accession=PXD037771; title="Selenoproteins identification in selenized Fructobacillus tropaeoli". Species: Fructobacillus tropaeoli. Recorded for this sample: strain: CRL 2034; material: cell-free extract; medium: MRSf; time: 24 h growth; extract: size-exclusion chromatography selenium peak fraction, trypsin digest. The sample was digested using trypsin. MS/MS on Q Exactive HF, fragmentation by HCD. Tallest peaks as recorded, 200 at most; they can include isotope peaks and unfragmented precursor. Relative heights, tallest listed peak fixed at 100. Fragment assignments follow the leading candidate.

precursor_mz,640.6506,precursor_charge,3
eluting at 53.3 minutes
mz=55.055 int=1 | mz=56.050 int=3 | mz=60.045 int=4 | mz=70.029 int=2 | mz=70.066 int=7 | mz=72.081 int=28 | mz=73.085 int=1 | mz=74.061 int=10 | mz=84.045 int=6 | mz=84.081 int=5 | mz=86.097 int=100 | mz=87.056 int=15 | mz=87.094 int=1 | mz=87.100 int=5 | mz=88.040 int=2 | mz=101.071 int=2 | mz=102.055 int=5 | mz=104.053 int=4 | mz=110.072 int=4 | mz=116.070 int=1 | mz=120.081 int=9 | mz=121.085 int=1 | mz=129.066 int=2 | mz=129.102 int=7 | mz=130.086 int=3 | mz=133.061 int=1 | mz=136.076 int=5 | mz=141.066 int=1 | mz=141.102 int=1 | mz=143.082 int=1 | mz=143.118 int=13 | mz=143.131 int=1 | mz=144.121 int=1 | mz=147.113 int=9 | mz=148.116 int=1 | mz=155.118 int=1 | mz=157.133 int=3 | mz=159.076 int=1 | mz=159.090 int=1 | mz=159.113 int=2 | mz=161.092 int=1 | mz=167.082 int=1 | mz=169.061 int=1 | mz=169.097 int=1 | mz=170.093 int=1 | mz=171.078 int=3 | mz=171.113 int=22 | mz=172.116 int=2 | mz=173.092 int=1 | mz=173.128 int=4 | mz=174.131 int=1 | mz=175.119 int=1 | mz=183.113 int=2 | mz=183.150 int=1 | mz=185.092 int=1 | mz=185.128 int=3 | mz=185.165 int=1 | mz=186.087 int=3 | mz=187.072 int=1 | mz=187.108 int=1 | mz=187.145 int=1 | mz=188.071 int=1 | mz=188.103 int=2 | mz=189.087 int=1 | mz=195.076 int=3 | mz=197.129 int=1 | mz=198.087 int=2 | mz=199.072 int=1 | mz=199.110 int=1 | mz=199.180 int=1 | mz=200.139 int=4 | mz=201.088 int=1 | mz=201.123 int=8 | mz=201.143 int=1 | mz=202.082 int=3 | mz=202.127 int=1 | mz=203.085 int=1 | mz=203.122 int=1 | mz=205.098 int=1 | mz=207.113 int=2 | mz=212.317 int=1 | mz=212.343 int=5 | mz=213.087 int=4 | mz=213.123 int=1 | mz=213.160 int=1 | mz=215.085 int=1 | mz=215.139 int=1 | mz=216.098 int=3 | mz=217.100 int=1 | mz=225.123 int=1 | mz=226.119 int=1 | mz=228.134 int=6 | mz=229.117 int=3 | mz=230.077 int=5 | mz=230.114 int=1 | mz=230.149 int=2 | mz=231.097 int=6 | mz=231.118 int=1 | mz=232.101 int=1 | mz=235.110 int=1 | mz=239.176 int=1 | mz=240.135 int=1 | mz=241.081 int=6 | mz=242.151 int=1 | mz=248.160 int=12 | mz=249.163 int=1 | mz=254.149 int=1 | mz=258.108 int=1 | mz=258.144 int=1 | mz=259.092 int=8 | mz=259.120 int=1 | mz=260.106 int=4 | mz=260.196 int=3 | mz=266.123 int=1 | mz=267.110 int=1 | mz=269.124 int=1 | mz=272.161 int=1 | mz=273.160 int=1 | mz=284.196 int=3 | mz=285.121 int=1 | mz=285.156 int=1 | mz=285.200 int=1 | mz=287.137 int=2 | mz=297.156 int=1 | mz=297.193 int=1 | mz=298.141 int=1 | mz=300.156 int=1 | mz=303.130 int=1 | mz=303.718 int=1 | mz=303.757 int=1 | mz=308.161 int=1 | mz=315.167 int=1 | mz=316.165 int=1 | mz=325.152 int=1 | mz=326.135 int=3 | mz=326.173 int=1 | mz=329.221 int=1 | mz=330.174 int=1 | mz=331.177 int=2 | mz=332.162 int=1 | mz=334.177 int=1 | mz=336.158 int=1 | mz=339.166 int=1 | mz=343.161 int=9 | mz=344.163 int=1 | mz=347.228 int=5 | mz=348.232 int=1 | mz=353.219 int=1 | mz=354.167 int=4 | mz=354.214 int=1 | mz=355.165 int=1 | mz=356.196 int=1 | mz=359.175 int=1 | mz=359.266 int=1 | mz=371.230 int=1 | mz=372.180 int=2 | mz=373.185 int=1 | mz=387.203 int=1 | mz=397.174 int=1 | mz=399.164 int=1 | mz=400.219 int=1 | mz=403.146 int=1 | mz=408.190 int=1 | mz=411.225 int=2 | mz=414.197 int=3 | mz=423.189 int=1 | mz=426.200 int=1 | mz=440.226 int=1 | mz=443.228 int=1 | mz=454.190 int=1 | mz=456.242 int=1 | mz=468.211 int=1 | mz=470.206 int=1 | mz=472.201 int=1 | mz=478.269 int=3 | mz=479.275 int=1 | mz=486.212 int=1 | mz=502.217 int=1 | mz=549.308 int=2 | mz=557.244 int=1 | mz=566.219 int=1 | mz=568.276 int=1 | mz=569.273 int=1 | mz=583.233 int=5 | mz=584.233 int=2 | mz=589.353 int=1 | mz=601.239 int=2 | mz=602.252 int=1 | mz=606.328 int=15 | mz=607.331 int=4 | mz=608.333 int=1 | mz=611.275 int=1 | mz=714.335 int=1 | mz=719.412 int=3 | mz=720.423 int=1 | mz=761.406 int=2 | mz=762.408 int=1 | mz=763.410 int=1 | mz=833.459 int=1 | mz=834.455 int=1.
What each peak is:
m/z 60.045: S immonium
m/z 72.081: V immonium
m/z 73.085: V immonium iso1
m/z 74.061: y_1²⁺
m/z 84.045: E-H2O immonium
m/z 84.081: K-NH3 immonium
m/z 86.097: L/I immonium
m/z 87.056: N immonium
m/z 87.100: L/I immonium iso1
m/z 88.040: D immonium
m/z 101.071: int GA-CO
m/z 102.055: a_1
m/z 104.053: M immonium
m/z 116.070: y_2-NH3²⁺
m/z 129.066: int GA
m/z 129.102: y_1-H2O
m/z 130.086: y_1-NH3
m/z 147.113: y_1
m/z 148.116: y_1 iso1
m/z 157.133: int LA-CO
m/z 161.092: int TS-CO
m/z 171.078: int TS-H2O
m/z 173.128: int VT-CO
m/z 174.131: int VT-CO iso1
m/z 183.113: int VT-H2O
m/z 185.128: int LA
m/z 186.087: int AN
m/z 188.103: int NT-CO
m/z 189.087: int TS
m/z 198.087: int NT-H2O
m/z 200.139: int LN-CO
m/z 201.123: int VT
m/z 201.143: int LN-CO iso1
m/z 202.082: int SN
m/z 202.127: int VT iso1
m/z 203.085: int AM
m/z 203.122: int MV-CO
m/z 216.098: int NT
m/z 217.100: int NT iso1
m/z 228.134: int LN
m/z 229.117: int DL
m/z 230.077: int ND
m/z 230.149: y_2-H2O
m/z 231.097: a_2
m/z 231.118: int MV
m/z 232.101: a_2 iso1
m/z 241.081: b_2-H2O
m/z 242.151: int LGA
m/z 248.160: y_2
m/z 249.163: y_2 iso1
m/z 259.092: b_2
m/z 260.106: int GAM
m/z 269.124: int ANT-H2O
m/z 285.121: int NTS-H2O
m/z 285.156: int NLG
m/z 287.137: int ANT
m/z 297.156: int SNL-H2O
m/z 300.156: int DLA
m/z 303.130: int NTS
m/z 315.167: int SNL
m/z 329.221: y_3-H2O
m/z 332.162: int MVT
m/z 343.161: int LND
m/z 344.163: int LND iso1
m/z 347.228: y_3
m/z 348.232: y_3 iso1
m/z 354.167: b_3-H2O
m/z 356.196: int NLGA
m/z 359.175: int GAMV
m/z 372.180: b_3
m/z 373.185: b_3 iso1
m/z 400.219: int LANT
m/z 414.197: int NDLA
m/z 456.242: int LNDL
m/z 468.211: b_4-H2O
m/z 472.201: int ELND
m/z 478.269: y_4
m/z 479.275: y_4 iso1
m/z 486.212: b_4
m/z 549.308: y_5
m/z 583.233: b_5-H2O
m/z 584.233: b_5-H2O iso1
m/z 601.239: b_5
m/z 606.328: y_6
m/z 607.331: y_6 iso1
m/z 608.333: y_6 iso2
m/z 714.335: b_6
m/z 719.412: y_7
m/z 833.459: y_8
Top candidate: EELNDLANTSNLGAMVTK
Posterior probability: 0.99
PTMs: none | Elemental formula: C79H134N22O31S | Monoisotopic mass: 1918.9306 Da | Intensity explained: 70% | Backbone bonds with an ion: 13 of 17 | Order not shown by the fragments: A7-S10
Probably co-isolated: VALSFGDTEVLK [z=2] - b_2 171.113, y_2 260.196, b_3 284.196, y_3 359.266, b_4 371.230, y_5 589.353, y_7 761.406